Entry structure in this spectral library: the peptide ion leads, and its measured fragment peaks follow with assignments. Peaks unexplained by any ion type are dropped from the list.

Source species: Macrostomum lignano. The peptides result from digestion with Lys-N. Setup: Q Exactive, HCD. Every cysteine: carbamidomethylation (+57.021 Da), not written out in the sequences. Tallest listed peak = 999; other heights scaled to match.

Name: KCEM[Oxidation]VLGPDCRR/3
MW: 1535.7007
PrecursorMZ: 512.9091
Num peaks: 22
101.108 102 a1
102.056 201 Imm-E
112.088 123 Imm-R-17
133.043 153 Imm-C(cam)
175.119 324 y1
246.129 652 y3^2+
272.107 86 b2-17
289.134 73 b2
373.118 129 PDC internal
380.680 127 y6^2+
437.222 110 y7^2+
486.757 100 y8^2+
491.251 151 y3
491.575 183 prec-64^3+
507.230 75 prec-17^3+
507.566 84 prec-17^3+ M+1
592.797 328 y10-64^2+
624.794 95 y10^2+
672.813 999 y11-64^2+
686.305 66 y5-17
704.808 225 y11^2+
743.327 185 y6-17
Assignment confidence: firm

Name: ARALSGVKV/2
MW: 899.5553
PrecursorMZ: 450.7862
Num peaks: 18
101.108 34 Imm-K
112.088 22 Imm-R-17
118.087 44 y1
211.119 67 b2-17
228.146 33 b2
228.171 31 y2-18
229.155 115 y2-17
246.182 250 y2
282.157 38 b3-17
383.241 29 b8-18^2+
412.268 25 b4
441.780 60 prec-18^2+
499.299 28 b5
528.326 64 a6
556.321 434 b6
627.395 999 a7
655.390 586 b7
783.485 46 b8
Assignment confidence: firm